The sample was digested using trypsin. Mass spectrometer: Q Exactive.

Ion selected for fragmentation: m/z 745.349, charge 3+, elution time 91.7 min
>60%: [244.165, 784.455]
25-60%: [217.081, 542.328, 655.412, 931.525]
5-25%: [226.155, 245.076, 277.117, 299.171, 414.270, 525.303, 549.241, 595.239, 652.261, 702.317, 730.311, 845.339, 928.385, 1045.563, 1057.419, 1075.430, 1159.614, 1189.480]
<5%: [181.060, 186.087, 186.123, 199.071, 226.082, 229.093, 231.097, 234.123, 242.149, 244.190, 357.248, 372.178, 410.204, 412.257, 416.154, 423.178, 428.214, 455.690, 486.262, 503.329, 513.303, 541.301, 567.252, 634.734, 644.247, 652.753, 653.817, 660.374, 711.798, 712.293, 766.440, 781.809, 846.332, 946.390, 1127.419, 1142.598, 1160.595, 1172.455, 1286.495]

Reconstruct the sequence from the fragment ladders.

The 3+ precursor at m/z 745.349 corresponds to a neutral mass of 2233.025 Da.

The y ladder begins at 19.018 (water plus a proton) and is read from the C-terminus:
y2 244.165: +225.147 = a gap that fits K + P (order open)
y3 357.248: +113.083 = L/I
y4 414.270: +57.022 = G
y5 542.328: +128.058 = Q
y6 655.412: +113.084 = L/I
y7 784.455: +129.043 = E
y8 931.525: +147.070 = F
y9 1045.563: +114.038 = N
y10 1159.614: +114.051 = N
What remains between the final y ion and the whole peptide (MH+)? 1074.42 = an unresolved gap

b ladder, starting at 1.007 for a proton, read from the N-terminus:
b2 245.076: +244.069 = a gap that fits D + E, or M(+15.99) + P (order open)
b(n) 567.252: +322.176 = an unresolved gap
b(n) 730.311: +163.059 = Y
b(n) 845.339: +115.028 = D
b(n) 946.390: +101.051 = T
b(n) 1075.430: +129.040 = E
b(n) 1189.480: +114.050 = N

Together the steps give (244.069 Da)(322.176 Da)YDTENNFELQGL(225.147 Da), with each open stretch written as its mass. Mass does not tell L from I, so L stands for either.

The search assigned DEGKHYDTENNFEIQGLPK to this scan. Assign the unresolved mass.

DE accounts for the 244.069 gap (calc. 244.070).
GKH accounts for the 322.176 gap (calc. 322.175).
PK accounts for the 225.147 gap (calc. 225.148).
Total: 2233.029 Da calculated, 2233.025 Da from the precursor.

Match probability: 0.99
Annotation: 244.17 is y_2, 357.25 is y_3, 414.27 is y_4, 542.33 is y_5, 655.41 is y_6, 784.46 is y_7, 931.53 is y_8, 1045.56 is y_9, 1159.61 is y_10, 245.08 is b_2, 567.25 is b_5, 730.31 is b_6, 845.34 is b_7, 423.18 is b_7(2+), 946.39 is b_8, 1075.43 is b_9, 1189.48 is b_10, 595.24 is b_10(2+), 652.26 is b_11(2+), 226.16 is y_2-H2O, 525.30 is y_5-NH3, 766.44 is y_7-H2O, 549.24 is b_5-H2O, 928.39 is b_8-H2O, 1057.42 is b_9-H2O, 1172.46 is b_10-NH3, 1286.50 is b_11-NH3, 781.81 is b_13-NH3(2+), 217.08 is a_2, 702.32 is a_6, 186.09 is int(QG), 186.12 is int(GK), 229.09 is int(NN), 231.10 is int(TE), 242.15 is int(IQ), 277.12 is int(FE), 299.17 is int(IQG), 412.26 is int(IQGL), 416.15 is int(HYD), 428.21 is int(EIQG)